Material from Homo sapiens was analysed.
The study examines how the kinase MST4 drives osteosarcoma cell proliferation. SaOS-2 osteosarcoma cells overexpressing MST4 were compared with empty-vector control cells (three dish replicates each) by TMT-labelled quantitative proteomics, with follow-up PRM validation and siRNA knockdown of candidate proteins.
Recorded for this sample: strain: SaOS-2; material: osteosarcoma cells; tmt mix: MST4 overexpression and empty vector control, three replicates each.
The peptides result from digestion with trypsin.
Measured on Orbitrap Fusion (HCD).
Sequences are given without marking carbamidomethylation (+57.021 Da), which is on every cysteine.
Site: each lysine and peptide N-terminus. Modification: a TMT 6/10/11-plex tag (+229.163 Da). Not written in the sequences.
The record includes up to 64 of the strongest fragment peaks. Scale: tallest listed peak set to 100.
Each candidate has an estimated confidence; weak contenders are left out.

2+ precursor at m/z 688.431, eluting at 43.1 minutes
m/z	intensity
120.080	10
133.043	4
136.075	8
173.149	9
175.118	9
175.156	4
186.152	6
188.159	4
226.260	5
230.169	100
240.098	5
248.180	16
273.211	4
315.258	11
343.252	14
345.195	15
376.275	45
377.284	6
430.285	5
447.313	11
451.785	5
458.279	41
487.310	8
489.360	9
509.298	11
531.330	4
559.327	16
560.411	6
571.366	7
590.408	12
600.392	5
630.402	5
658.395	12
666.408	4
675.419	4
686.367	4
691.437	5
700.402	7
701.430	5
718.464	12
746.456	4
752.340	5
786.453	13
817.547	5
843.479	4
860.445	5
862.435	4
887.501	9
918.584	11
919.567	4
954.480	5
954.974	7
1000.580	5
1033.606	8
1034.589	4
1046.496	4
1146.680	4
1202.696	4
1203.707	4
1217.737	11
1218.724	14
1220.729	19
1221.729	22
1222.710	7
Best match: LDTVQTLK (prob. 0.99)
PTMs: only the fixed ones | Formula: C56[13C]8H112N12[15N]2O18 | Monoisotopic mass: 1374.8488 Da | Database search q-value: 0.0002 | Protein: S1 RNA-binding domain-containing protein 1 (SRBD1, Q8N5C6) | Observed mass: 1374.847 Da | Stretches of unproven order: none
Marked peaks:
whole tag	230.17
a1	315.26
b1	343.25
y1	376.28
a2	430.29
b2	458.28
y2	489.36
a3	531.33
b3	559.33
y3	590.41
a4	630.40
b4	658.40
y4-17	701.43
y4	718.46
b5	786.45
b6	887.50
y6	918.58
b7	1000.58
y7	1033.61